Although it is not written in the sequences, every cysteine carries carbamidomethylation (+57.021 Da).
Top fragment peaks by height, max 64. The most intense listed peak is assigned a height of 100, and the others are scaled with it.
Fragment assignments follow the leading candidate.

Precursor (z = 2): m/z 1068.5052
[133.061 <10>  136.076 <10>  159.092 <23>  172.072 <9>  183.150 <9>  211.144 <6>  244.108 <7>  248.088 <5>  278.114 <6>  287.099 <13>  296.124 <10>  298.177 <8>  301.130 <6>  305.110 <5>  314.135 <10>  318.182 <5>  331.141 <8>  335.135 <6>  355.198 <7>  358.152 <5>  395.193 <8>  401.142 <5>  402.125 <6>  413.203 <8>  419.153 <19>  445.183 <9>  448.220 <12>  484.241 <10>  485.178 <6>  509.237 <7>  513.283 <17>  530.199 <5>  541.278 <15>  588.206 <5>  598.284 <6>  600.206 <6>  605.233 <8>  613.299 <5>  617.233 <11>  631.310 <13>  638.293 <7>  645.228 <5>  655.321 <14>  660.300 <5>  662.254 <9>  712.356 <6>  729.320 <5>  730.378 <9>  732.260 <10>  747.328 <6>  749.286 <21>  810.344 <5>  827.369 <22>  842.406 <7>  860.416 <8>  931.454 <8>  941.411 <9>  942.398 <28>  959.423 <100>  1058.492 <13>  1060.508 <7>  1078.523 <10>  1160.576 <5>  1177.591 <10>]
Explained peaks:
133.061: y1
136.076: imm. Y
159.092: imm. W
172.072: internal NG
183.150: internal PI-CO
211.144: internal PI
244.108: internal GW
248.088: y2
278.114: internal YN
287.099: y3-H2O
296.124: internal PDT-H2O
298.177: internal PIS
301.130: internal WN
305.110: y3
314.135: internal PDT
318.182: internal VAF
331.141: internal SGW
335.135: internal GYN
355.198: internal PISG
358.152: internal GWN
401.142: y4-H2O
402.125: y4-NH3
413.203: internal PDTV
419.153: y4
445.183: internal SGWN
448.220: b4
484.241: internal PDTVA
541.278: internal PISGW
588.206: y5-NH3
605.233: y5
631.310: internal PDTVAF
645.228: y6-NH3
655.321: internal PISGWN
660.300: b6
662.254: y6
732.260: y7-NH3
749.286: y7
842.406: b8-H2O
860.416: b8
931.454: b9
941.411: y9-H2O
942.398: y9-NH3
959.423: y9
1058.492: y10
1060.508: b10-H2O
1078.523: b10
1177.591: b11
Putative peptide: IGYNPDTVAFVPISGWNGDN, 99%
Calculated mass: 2134.9960 Da
Precursor mass error: -0.1 ppm
Share of listed intensity explained: 80%
Bonds covered: 13 of 19
Precursor neutral mass: 2134.996 Da
Order not shown by the fragments: I1-N4, P5-D6, T7-V8, P12-I13

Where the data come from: Biological source: Homo sapiens. Conditions of this sample: material: bladder tissue; method: LC-MS/MS, Q Exactive HF. Tandem mass spectra were obtained by HCD.